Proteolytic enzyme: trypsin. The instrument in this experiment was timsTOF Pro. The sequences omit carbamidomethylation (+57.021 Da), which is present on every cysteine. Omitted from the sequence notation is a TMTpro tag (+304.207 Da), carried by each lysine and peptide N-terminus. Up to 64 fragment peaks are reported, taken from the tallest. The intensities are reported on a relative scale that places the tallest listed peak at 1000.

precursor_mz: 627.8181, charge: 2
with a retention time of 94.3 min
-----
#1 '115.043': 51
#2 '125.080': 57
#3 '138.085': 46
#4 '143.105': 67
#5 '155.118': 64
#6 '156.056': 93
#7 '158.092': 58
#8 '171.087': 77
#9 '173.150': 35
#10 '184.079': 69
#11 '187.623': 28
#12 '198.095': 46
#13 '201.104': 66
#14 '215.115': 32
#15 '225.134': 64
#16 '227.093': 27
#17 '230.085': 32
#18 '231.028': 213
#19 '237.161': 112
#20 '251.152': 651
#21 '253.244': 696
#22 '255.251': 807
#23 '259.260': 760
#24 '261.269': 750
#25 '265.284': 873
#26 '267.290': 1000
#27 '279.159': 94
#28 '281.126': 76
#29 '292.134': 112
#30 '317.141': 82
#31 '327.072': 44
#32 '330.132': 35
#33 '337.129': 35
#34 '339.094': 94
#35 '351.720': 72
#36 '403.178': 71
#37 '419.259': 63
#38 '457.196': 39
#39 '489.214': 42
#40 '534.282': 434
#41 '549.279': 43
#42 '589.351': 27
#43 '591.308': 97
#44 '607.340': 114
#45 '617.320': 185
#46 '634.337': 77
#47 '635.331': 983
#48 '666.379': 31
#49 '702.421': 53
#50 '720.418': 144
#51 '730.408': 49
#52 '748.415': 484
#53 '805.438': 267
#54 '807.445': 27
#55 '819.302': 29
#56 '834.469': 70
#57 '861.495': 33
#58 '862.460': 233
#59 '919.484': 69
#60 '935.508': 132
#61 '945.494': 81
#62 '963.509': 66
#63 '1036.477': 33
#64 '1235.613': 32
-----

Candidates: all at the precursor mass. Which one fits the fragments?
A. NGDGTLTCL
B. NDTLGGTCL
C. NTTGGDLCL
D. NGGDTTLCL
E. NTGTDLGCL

Option B: NDTLGGTCL. b and y ions that find a matching peak: 5 for A, 8 for B, 3 for C, 3 for D and 3 for E.

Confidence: 99%
Fragment annotation:
  292.134 y2+
  419.259 b1+
  489.214 y5-H2O+
  534.282 b2+
  607.340 a3+
  617.320 b3-H2O+
  635.331 b3+
  720.418 a4+
  730.408 b4-H2O+
  748.415 b4+
  805.438 b5+
  834.469 a6+
  862.460 b6+
  935.508 a7+
  945.494 b7-H2O+
  963.509 b7+